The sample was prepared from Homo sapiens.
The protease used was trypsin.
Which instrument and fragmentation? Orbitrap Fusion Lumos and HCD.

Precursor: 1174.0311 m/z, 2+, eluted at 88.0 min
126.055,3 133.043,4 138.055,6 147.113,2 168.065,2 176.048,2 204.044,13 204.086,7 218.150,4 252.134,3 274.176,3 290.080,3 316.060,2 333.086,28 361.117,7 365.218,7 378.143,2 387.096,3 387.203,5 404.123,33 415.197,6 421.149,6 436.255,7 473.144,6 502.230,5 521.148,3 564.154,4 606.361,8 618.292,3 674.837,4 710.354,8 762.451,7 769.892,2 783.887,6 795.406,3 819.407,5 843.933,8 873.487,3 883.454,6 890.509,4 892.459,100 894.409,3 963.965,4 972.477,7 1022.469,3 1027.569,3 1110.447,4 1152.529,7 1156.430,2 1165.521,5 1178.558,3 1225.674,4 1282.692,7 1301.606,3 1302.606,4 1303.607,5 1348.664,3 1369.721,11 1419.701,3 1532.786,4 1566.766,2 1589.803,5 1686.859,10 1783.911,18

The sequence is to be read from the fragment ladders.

At charge 2+, a precursor m/z of 1174.0311 gives a neutral mass of 2346.048 Da.

The y series is read from the C-terminus and starts from water plus a proton (19.018):
y1 147.113: +128.095 = K
y2 218.150: +71.037 = A
y3 365.218: +147.068 = F
y4 436.255: +71.037 = A
y6 606.361: +170.106 = a mass that would fit A + V, or G + L/I
y? 762.451: +156.090 = a mass that would fit R, or G + V
y? 890.509: +128.058 = Q
y? 1027.569: +137.060 = H
y? 1225.674: +198.105 = a mass that would fit P + T
y? 1282.692: +57.018 = G
y? 1369.721: +87.029 = S
y? 1532.786: +163.065 = Y
y? 1589.803: +57.017 = G
y? 1686.859: +97.056 = P
y? 1783.911: +97.052 = P
How far from the last y ion to MH+? 563.14 = unidentified residues

From a start of one proton (1.007), the b ions read from the N-terminal end:
b1 204.044: +203.037 = C(+57.02) with the terminal +43.01
b2 333.086: +129.042 = E
b3 404.123: +71.037 = A
b4 564.154: +160.031 = C(+57.02)

From these steps alone: (+43.01)-C(+57.02)EAC(+57.02)PPGYSG{198.105}HQ{156.090}{170.106}AFAK.

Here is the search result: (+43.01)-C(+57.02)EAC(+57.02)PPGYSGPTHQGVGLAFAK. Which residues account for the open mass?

Gap 198.105 -> PT (198.100)
Gap 156.090 -> GV (156.090)
Gap 170.106 -> GL (170.106)
Whole peptide: calculated 2346.052 Da, measured 2346.048.

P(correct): 90%
Assignments: 147.113 -> y1; 218.150 -> y2; 365.218 -> y3; 436.255 -> y4; 606.361 -> y6; 762.451 -> y8; 890.509 -> y9; 1027.569 -> y10; 1225.674 -> y12; 1282.692 -> y13; 1369.721 -> y14; 1532.786 -> y15; 1589.803 -> y16; 795.406 -> y16 2+; 1686.859 -> y17; 843.933 -> y17 2+; 1783.911 -> y18; 892.459 -> y18 2+; 972.477 -> y19 2+; 204.044 -> b1; 333.086 -> b2; 404.123 -> b3; 564.154 -> b4; 873.487 -> y9-NH3; 883.454 -> y18-H2O 2+; 963.965 -> y19-NH3 2+; 176.048 -> a1; 1165.521 -> precursor-NH3 2+; 252.134 -> internal PPG; 361.117 -> internal EAC(+57.02); 415.197 -> internal PPGY; 502.230 -> internal PPGYS; 133.043 -> imm C(cam)